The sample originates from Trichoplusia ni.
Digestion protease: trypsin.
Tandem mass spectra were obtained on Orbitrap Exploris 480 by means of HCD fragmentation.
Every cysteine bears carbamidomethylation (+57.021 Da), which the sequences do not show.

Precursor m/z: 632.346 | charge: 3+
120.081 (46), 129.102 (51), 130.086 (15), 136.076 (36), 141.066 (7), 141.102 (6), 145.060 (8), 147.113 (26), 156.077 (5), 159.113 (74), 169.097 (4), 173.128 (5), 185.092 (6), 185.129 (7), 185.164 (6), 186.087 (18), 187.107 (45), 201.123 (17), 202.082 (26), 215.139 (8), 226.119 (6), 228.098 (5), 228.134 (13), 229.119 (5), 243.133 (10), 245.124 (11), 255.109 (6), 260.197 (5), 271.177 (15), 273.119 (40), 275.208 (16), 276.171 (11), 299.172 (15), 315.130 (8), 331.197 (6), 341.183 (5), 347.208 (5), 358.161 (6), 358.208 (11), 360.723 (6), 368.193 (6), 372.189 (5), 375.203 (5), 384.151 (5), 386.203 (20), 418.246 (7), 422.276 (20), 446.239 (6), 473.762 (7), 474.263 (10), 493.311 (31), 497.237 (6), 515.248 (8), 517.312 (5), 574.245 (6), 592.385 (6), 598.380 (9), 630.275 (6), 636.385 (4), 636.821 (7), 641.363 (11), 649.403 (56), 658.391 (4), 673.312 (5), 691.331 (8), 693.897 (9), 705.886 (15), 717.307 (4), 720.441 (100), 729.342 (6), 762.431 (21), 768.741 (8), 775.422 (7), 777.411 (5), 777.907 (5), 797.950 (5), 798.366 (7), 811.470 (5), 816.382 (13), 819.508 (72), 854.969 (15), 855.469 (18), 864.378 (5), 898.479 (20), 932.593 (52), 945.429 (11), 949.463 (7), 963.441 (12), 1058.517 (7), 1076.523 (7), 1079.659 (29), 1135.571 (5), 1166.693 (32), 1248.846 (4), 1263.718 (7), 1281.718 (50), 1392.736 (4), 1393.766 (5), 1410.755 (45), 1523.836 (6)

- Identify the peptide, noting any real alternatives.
  VSGGALEDSFLVAGVAFKK
ID confidence: very high

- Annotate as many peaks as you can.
  720.441 y7+ | 159.113 a2+ | 819.508 y8+ | 649.403 y6+ | 932.593 y9+ | 129.102 y1-H2O+ | 1281.718 y12+ | 120.081 imm F | 187.107 b2+ | 1410.755 y13+ | 273.119 int(SGGA) | 1166.693 y11+ | 493.311 y4+ | 1079.659 y10+ | 202.082 int(SGG) | 147.113 y1+ | 762.431 y14++ | 422.276 y3+ | 898.479 y18++ | 186.087 int(GGA) | 855.469 y17++ 13C | 275.208 y2+ | 130.086 y1-NH3+ | 299.172 int(GGAL) | 705.886 y13++ | 854.969 y17++ | 228.134 int(VAG) | 816.382 b9+ | 963.441 b10+ | 276.171 int(FK) | 641.363 y12++ | 945.429 b10-H2O+ | 243.133 int(LE) | 145.060 int(SG) | 215.139 int(LE-CO) | 1263.718 y12-H2O+ | 1058.517 b11-H2O+ | 185.129 int(AL) | 1076.523 b11+ | 798.366 b9-H2O+ | 226.119 b3-H2O+ | 592.385 y5+ | 729.342 b8+ | 1523.836 y14+ | 358.161 int(LED) | 360.723 y7++ | 375.203 int(GVAF) | 372.189 b5+ | 797.950 y15++ | 347.208 int(AFK) | 1392.736 y13-H2O+ | 169.097 b2-H2O+

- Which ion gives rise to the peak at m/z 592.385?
  At m/z 592.385: y5+, corresponding to the last 5 residues (VAFKK), charge 1+.

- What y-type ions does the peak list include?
  y1, y2, y3, y4, y5, y6, y7, y8, y9, y10, y11, y12, y13, y14, y15, y17 and y18.